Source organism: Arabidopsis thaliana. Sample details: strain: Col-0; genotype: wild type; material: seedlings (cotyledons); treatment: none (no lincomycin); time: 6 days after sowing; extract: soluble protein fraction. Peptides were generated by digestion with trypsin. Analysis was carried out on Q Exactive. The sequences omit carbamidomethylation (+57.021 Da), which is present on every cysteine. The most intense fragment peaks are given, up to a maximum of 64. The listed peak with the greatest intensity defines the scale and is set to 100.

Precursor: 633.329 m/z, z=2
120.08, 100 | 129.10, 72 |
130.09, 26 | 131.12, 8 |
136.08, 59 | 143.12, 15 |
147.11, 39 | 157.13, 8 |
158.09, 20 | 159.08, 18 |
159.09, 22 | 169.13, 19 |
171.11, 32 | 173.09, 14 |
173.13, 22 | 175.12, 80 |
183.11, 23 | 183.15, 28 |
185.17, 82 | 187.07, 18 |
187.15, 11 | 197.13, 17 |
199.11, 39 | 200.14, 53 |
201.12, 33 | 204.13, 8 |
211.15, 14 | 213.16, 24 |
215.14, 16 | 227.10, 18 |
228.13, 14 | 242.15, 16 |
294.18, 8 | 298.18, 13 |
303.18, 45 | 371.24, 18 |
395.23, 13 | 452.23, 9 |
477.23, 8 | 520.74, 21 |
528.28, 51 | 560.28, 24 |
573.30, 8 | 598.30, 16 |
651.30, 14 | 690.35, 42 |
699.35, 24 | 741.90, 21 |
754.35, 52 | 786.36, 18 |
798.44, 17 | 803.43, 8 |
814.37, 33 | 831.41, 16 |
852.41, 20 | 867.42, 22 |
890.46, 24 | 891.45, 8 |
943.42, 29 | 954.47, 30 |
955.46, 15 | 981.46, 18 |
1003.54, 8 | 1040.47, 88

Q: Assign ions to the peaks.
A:
m/z 147.11: y1
m/z 294.18: y2
m/z 395.23: y3
m/z 754.35: y6
m/z 867.42: y7
m/z 954.47: y8
m/z 199.11: b2
m/z 129.10: y1-H2O
m/z 130.09: y1-NH3
m/z 690.35: y6-CH4SO
m/z 803.43: y7-CH4SO
m/z 171.11: a2
m/z 298.18: int PLS
m/z 120.08: imm F

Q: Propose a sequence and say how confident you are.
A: TPLSLPM[+15.9949]DTFK
Assignment confidence: 99%

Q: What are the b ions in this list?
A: b2.

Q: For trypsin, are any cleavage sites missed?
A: None present.